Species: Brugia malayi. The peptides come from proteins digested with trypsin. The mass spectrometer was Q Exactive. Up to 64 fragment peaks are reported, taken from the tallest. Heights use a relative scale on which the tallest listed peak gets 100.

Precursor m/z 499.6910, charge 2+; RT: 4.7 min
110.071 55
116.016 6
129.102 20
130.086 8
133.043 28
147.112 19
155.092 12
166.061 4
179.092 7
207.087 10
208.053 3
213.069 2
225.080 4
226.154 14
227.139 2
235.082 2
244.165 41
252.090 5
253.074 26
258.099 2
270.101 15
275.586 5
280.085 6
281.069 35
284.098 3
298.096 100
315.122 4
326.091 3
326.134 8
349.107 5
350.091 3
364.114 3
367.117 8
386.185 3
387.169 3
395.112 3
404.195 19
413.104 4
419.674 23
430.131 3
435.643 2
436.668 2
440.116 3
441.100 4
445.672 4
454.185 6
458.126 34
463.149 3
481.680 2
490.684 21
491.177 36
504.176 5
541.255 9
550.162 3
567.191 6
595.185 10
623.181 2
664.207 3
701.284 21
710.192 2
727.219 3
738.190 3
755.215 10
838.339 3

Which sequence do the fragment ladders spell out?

The 2+ precursor ion, m/z 499.6910, has neutral mass 997.367 Da.

y ladder (C-terminus first), start = water + proton (19.018):
y1 147.112: +128.094 = K
y2 244.165: +97.053 = P
y3 404.195: +160.030 = C(+57.02)
y4 541.255: +137.060 = H
y5 701.284: +160.029 = C(+57.02)
y6 838.339: +137.055 = H
End of the y ladder to MH+: 160.04 = C(+57.02)

For the b series, read from the N-terminus and start from a proton (1.007):
b2 298.096: +297.089 = a mass that would fit C(+57.02) + H
b3 458.126: +160.030 = C(+57.02)
b4 595.185: +137.059 = H
b5 755.215: +160.030 = C(+57.02)
Last b -> MH+ - H2O (whole peptide): 225.15 = a mass that would fit K + P

So the match is C[+57.0215]HC[+57.0215]HC[+57.0215]PK, and its mass works out to 997.368 Da.

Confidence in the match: very strong, 99%
Peaks accounted for: immonium H (110.071) | y1-H2O (129.102) | y1-NH3 (130.086) | a1 (133.043) | y1 (147.112) | y2-H2O (226.154) | y2-NH3 (227.139) | y2 (244.165) | a2 (270.101) | b2-H2O (280.085) | b2 (298.096) | y3-H2O (386.185) | y3-NH3 (387.169) | y3 (404.195) | y6++ (419.674) | a3 (430.131) | b3-H2O (440.116) | b3 (458.126) | prec-H2O++ (490.684) | prec-NH3++ (491.177) | y4 (541.255) | a4 (567.191) | b4 (595.185) | y5 (701.284) | a5 (727.219) | b5 (755.215) | y6 (838.339)